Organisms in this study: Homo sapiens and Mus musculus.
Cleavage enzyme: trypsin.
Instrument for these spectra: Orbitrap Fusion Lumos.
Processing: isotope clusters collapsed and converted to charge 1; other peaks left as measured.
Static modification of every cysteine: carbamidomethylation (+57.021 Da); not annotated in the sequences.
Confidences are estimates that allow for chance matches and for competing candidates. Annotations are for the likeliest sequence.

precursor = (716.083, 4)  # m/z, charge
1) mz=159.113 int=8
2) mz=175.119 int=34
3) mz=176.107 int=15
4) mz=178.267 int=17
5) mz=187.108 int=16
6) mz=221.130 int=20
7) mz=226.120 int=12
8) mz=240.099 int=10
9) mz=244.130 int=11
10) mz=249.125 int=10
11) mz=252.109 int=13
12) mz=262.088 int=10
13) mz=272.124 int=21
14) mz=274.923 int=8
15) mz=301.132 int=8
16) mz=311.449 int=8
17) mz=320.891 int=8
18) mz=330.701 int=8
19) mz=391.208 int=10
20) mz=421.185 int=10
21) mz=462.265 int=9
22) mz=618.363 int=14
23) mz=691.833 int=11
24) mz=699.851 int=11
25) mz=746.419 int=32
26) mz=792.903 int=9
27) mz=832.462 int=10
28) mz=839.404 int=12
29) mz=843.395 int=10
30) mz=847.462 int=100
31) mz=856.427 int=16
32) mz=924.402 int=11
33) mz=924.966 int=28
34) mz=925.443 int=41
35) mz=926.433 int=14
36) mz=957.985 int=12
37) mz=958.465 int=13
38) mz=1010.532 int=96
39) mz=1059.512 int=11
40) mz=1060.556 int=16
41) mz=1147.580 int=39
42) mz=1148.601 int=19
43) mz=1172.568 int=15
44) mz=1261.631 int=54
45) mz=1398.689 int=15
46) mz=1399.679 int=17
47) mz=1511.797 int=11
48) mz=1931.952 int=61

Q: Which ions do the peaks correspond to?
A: SV-CO internal (159.113) | y1 (175.119) | SV internal (187.108) | FT-CO internal (221.130) | a3 (244.130) | FT internal (249.125) | HN internal (252.109) | TC internal (262.088) | b3 (272.124) | HY internal (301.132) | y4 (462.265) | y5 (618.363) | y11++ (699.851) | y6 (746.419) | y7 (847.462) | y14++ (856.427) | y15++ (924.966) | y8 (1010.532) | y9 (1147.580) | y10 (1261.631) | y11 (1398.689) | y12 (1511.797) | y16-CH4SO (1931.952)

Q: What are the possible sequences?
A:
  GDVFTCSVM(ox)HEALHNHYTQK(fo)SISR 0.85

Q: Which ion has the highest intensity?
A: Assignment for m/z 847.462: y7, i.e. the last 7 residues (TQKSISR), charge 1+.

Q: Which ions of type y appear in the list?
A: y1, y4, y5, y6, y7, y8, y9, y10, y11, y12, y14 and y15.

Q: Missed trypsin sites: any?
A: Zero missed sites.

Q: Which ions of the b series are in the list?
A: b3.